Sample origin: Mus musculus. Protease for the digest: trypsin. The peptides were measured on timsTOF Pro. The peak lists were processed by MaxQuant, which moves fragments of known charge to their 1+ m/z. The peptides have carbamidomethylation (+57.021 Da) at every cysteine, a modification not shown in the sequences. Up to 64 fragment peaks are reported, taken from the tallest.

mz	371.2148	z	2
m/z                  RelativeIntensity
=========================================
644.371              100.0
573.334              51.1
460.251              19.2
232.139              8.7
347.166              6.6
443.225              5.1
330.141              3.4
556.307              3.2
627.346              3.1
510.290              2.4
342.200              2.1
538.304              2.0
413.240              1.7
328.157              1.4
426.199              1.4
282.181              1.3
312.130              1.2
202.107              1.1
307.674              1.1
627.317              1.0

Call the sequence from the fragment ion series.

The 2+ precursor ion, m/z 371.2148, has neutral mass 740.415 Da.

y ions: C-terminus first, starting mass water plus a proton (19.018):
y2 232.139: +213.121 = a gap consistent with G + R, or N + V
y3 347.166: +115.027 = D
y4 460.251: +113.085 = L/I
y5 573.334: +113.083 = L/I
y6 644.371: +71.037 = A
MH+ - last y ion: 97.05 = P

The b-ion series, read from the N-terminus, with a start of 1.007 (one proton):
b 282.181: +281.174 = a gap, left open
b 510.290: +228.109 = a gap consistent with D + L/I, or E + V, or M + P
Between the last b ion and the whole peptide (MH+ - H2O): 213.12 = a gap consistent with G + R, or N + V

Result: PALLD(213.121 Da), incomplete where a mass is shown. Each L may be isoleucine.

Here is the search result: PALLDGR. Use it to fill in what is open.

Gap 213.121 -> GR (213.123)
Its calculated mass is 740.418 Da, and the precursor gives 740.415.

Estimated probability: 99%
Interpreted peaks: 232.139 y2, 282.181 b3, 330.141 y3-NH3, 342.200 int LLD, 347.166 y3, 413.240 int ALLD, 443.225 y4-NH3, 460.251 y4, 510.290 b5, 556.307 y5-NH3, 573.334 y5, 627.346 y6-NH3, 644.371 y6